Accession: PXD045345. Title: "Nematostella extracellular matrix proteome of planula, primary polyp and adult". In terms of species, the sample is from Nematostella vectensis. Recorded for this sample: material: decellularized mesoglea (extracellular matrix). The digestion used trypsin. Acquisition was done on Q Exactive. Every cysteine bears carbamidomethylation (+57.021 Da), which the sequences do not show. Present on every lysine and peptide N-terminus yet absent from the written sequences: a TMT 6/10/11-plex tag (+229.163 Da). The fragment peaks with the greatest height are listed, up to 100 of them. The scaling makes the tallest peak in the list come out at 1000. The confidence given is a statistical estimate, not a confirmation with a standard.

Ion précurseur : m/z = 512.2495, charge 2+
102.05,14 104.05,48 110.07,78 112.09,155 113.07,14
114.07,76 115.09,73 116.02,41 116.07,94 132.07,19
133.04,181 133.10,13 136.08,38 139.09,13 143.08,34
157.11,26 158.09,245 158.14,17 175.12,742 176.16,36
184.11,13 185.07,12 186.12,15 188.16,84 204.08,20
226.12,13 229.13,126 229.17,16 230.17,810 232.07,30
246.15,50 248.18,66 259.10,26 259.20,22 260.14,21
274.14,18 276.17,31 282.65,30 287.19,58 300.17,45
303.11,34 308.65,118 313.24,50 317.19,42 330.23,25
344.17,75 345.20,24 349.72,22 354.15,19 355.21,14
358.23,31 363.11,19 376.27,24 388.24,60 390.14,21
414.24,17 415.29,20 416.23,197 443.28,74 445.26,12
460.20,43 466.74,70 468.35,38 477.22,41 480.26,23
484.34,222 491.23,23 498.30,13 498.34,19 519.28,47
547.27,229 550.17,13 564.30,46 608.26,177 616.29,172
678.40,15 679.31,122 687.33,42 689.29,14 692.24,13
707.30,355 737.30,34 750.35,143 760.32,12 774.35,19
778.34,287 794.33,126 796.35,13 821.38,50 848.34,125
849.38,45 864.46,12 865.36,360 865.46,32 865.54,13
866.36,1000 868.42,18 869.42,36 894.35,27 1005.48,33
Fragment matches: Imm-E (102.05), Imm-M (104.05), Imm-R-NH3 (112.09), Imm-C(cam) (133.04), y_1-H2O (157.11), y_1-NH3 (158.09), y_1 (175.12), y_2-NH3 (229.13), tag ion (230.17), y_2 (246.15), a_1 (259.20), b_1 (287.19), y_3-NH3 (300.17), internal CAA (303.11), y_3 (317.19), internal MCA (363.11), a_2 (388.24), b_2 (416.23), y_4-NH3 (460.20), y_4 (477.22), a_3 (519.28), b_3 (547.27), y_5 (608.26), a_4 (679.31), b_4-H2O (689.29), b_4 (707.30), y_6 (737.30), a_5 (750.35), b_5 (778.34), a_6 (821.38), b_6 (849.38)
Candidates:
1. GEMCAAR	99%
Error: +0.4 ppm; Backbone bonds with an ion: 6 of 6; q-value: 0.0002; Neutral mass: 1022.484 Da; Order not shown by the fragments: none